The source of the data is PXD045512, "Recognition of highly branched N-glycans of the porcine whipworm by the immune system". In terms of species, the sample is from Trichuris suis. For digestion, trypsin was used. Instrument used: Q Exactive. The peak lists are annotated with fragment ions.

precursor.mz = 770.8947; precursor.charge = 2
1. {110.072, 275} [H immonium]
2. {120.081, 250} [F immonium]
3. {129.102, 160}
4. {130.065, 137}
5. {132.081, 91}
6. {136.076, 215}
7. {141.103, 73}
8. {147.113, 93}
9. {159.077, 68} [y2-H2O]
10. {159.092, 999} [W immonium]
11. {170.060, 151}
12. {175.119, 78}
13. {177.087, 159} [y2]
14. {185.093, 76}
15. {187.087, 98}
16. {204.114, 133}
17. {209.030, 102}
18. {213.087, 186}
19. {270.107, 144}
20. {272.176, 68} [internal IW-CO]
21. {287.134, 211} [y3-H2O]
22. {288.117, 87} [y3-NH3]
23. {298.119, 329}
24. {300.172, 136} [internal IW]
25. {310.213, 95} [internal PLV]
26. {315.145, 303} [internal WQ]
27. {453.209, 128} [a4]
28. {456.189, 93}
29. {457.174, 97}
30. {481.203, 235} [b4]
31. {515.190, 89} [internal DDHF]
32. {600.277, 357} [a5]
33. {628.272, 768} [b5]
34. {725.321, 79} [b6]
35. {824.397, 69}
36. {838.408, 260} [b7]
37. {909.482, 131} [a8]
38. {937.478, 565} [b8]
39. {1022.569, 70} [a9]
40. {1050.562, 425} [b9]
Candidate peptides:
* LDDHFPLVIWQTG, confident
Molecular formula: C73H105N17O20; Calculated monoisotopic mass: 1539.7722 Da; Matched intensity: 71%; Bond coverage: 7 of 12; Peptide ends: one end was not made by the enzyme; Order not fixed by the main ion series: L1-H4, W10-Q11, T12-G13